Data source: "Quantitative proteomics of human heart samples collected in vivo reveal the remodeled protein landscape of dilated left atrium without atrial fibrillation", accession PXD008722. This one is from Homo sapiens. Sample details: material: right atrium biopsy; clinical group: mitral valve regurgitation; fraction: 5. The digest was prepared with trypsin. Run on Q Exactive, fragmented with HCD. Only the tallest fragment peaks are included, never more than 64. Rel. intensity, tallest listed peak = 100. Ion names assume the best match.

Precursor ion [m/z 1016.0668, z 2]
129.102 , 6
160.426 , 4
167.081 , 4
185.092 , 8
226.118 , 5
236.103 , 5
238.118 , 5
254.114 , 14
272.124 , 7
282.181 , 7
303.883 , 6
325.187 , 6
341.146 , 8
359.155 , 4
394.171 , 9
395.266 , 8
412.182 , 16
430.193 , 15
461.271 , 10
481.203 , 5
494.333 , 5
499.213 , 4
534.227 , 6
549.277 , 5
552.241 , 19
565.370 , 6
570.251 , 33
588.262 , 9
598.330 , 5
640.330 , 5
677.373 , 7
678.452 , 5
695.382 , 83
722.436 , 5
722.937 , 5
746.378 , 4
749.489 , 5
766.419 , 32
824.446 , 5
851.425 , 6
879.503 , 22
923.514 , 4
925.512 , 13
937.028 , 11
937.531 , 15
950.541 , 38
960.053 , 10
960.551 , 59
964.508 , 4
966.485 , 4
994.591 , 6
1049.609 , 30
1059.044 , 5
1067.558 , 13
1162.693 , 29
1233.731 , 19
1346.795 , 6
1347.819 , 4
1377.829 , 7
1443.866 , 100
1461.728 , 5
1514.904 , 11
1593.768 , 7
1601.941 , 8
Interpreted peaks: 461.271 y4, 598.330 y5, 695.382 y6, 766.419 y7, 879.503 y8, 950.541 y9, 1049.609 y10, 1162.693 y11, 1233.731 y12, 1443.866 y14, 722.436 y14²⁺, 1514.904 y15, 1601.941 y16, 937.028 y19²⁺, 430.193 b5, 588.262 b7, 129.102 y1-H2O, 677.373 y6-H2O, 238.118 b3-H2O, 412.182 b5-H2O, 499.213 b6-H2O, 570.251 b7-H2O, 851.425 b10-H2O, 964.508 b11-H2O, 167.081 int. PS-H2O, 185.092 int. PS, 254.114 int. PSS-H2O, 272.124 int. PSS, 282.181 int. APL, 359.155 int. PSSS, 395.266 int. PLAL, 494.333 int. PLALV, 549.277 int. PHSVQ, 565.370 int. PLALVA, 722.937 y14²⁺ iso1, 937.531 y19²⁺ iso1
Putative peptide: GTPSSSAPLALVALAPHSVQK, near certain, 99%
Matched intensity: 71% | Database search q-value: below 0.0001 | Taxon: Homo sapiens | Precursor neutral mass: 2030.119 Da